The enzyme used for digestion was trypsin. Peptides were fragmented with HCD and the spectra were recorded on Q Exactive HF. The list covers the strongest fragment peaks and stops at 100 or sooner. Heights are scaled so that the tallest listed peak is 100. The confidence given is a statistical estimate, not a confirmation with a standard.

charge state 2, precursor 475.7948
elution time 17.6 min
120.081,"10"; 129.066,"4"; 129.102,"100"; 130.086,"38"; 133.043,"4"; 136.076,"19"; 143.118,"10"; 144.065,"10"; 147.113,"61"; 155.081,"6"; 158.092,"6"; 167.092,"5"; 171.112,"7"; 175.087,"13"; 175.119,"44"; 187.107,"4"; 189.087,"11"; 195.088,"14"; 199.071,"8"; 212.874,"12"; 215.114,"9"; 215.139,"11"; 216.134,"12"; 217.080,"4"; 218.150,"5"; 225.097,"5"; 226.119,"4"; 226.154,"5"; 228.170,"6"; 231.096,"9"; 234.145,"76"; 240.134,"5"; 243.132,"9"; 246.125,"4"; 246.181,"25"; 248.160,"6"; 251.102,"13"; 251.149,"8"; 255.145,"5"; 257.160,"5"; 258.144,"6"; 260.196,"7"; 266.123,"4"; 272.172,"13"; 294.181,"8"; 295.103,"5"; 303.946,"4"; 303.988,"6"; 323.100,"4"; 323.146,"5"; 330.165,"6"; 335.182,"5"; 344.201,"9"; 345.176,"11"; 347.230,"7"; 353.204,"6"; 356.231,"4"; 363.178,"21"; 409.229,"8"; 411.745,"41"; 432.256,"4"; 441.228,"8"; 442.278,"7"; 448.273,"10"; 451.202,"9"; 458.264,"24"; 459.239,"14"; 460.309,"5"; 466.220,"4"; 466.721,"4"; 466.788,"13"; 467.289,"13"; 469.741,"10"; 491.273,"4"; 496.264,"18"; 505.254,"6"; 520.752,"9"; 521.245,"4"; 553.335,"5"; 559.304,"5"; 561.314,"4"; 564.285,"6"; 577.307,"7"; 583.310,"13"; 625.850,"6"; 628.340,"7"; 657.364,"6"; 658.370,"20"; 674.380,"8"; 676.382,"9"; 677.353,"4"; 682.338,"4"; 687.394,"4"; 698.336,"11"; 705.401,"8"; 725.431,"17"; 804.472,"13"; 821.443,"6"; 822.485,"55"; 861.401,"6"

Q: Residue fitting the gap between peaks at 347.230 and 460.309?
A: Delta = 113.079; match: leucine or isoleucine (L/I) (residue mass 113.084).

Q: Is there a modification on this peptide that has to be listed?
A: No modifications to list.

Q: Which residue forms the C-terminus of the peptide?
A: Lysine, i.e. K.

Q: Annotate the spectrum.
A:
| m/z | ion |
|---|---|
| 147.113 | y_1 |
| 246.181 | y_2 |
| 347.230 | y_3 |
| 460.309 | y_4 |
| 725.431 | y_7 |
| 822.485 | y_8 |
| 411.745 | y_8^2 |
| 226.154 | b_2 |
| 491.273 | b_5 |
| 705.401 | b_7 |
| 353.204 | b_7^2 |
| 804.472 | b_8 |
| 129.102 | y_1-H2O |
| 130.086 | y_1-NH3 |
| 228.170 | y_2-H2O |
| 687.394 | b_7-H2O |
| 344.201 | b_7-H2O^2 |
| 466.788 | precursor-H2O^2 |
| 226.119 | internal PGA |
| 266.123 | internal GAH |
| 363.178 | internal PGAH |
| 577.307 | internal PGAHLT |
| 467.289 | precursor-H2O^2 13C |

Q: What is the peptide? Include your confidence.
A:
1. KPGAHLTVK: confident

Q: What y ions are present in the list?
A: y1, y2, y3, y4, y7 and y8.

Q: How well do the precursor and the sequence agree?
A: Theoretical m/z = 475.7927, thus error = +4.4 ppm.

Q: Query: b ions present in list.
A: b2, b5, b7 and b8.